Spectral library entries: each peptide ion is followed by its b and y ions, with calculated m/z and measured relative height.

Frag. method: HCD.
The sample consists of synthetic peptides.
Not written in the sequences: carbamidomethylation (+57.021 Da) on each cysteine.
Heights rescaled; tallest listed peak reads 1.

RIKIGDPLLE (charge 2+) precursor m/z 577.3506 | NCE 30
447.282 : 1.00 = b_8(2+)
503.824 : 0.73 = b_9(2+)
683.420 : 0.53 = b_6
261.145 : 0.34 = y_2
893.557 : 0.28 = b_8
471.281 : 0.20 = y_4
390.740 : 0.09 = b_7(2+)
148.060 : 0.08 = y_1
511.371 : 0.08 = b_4
270.192 : 0.05 = b_2
342.214 : 0.05 = b_6(2+)
1006.641 : 0.05 = b_9
398.287 : 0.03 = b_3
780.473 : 0.03 = b_7

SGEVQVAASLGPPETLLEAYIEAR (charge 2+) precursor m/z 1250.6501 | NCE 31
1558.811 : 1.00 = y_14
1501.790 : 0.91 = y_13
1671.895 : 0.29 = y_15
1829.964 : 0.20 = y_17
274.103 : 0.18 = b_3
1758.927 : 0.18 = y_16
373.172 : 0.15 = b_4
600.299 : 0.15 = b_6
722.383 : 0.14 = y_6
671.336 : 0.09 = b_7
501.230 : 0.08 = b_5
964.510 : 0.07 = y_8
175.119 : 0.06 = y_1
651.346 : 0.06 = y_5
829.405 : 0.06 = b_9
1178.642 : 0.06 = y_10
1901.001 : 0.06 = y_18
742.373 : 0.05 = b_8
246.156 : 0.04 = y_2
851.426 : 0.04 = y_7

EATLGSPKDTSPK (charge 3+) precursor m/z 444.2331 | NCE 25
458.740 : 1.00 = y_9(2+)
515.282 : 0.41 = y_10(2+)
565.806 : 0.34 = y_11(2+)
386.714 : 0.21 = y_7(2+)
430.230 : 0.10 = y_8(2+)
772.420 : 0.05 = y_7
244.166 : 0.04 = y_2
601.325 : 0.04 = y_12(2+)
201.087 : 0.03 = b_2
547.272 : 0.03 = y_5
916.473 : 0.03 = y_9
675.367 : 0.01 = y_6

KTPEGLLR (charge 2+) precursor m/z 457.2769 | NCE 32
684.404 : 1.00 = y_6
342.706 : 0.40 = y_6(2+)
458.309 : 0.17 = y_4
785.452 : 0.15 = y_7
230.150 : 0.10 = b_2
587.351 : 0.09 = y_5
175.119 : 0.08 = y_1
393.229 : 0.04 = y_7(2+)
288.203 : 0.01 = y_2

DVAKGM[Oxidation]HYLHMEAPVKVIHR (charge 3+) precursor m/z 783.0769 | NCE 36
848.547 : 1.00 = y_7
1048.626 : 0.46 = y_9
215.103 : 0.45 = b_2
175.119 : 0.43 = y_1
919.584 : 0.43 = y_8
1179.667 : 0.33 = y_10
652.425 : 0.30 = y_5
424.777 : 0.26 = y_7(2+)
524.330 : 0.23 = y_4
967.498 : 0.21 = y_16(2+)
658.866 : 0.20 = y_11(2+)
425.262 : 0.19 = y_3
584.782 : 0.15 = b_10(2+)
460.295 : 0.13 = y_8(2+)
1031.498 : 0.13 = b_9
1316.726 : 0.13 = y_11
751.494 : 0.12 = y_6
865.470 : 0.12 = y_14(2+)
312.178 : 0.09 = y_2
714.824 : 0.09 = b_12(2+)
755.350 : 0.08 = b_7
796.940 : 0.08 = y_13(2+)
286.140 : 0.07 = b_3
378.179 : 0.07 = b_7(2+)
590.337 : 0.07 = y_10(2+)
459.711 : 0.06 = b_8(2+)
471.256 : 0.06 = b_5
618.292 : 0.05 = b_6
650.302 : 0.05 = b_11(2+)
326.716 : 0.04 = y_5(2+)

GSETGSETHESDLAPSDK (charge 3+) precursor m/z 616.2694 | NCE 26
787.352 : 1.00 = y_15(2+)
736.829 : 0.79 = y_14(2+)
851.874 : 0.31 = y_16(2+)
446.225 : 0.21 = y_4
708.318 : 0.17 = y_13(2+)
145.061 : 0.13 = b_2
600.281 : 0.12 = y_11(2+)
375.151 : 0.10 = b_4
517.262 : 0.08 = y_5
664.802 : 0.07 = y_12(2+)
274.103 : 0.06 = b_3
832.405 : 0.06 = y_8
630.346 : 0.05 = y_6
549.757 : 0.04 = y_10(2+)
961.447 : 0.04 = y_9
745.373 : 0.03 = y_7
147.113 : 0.02 = y_1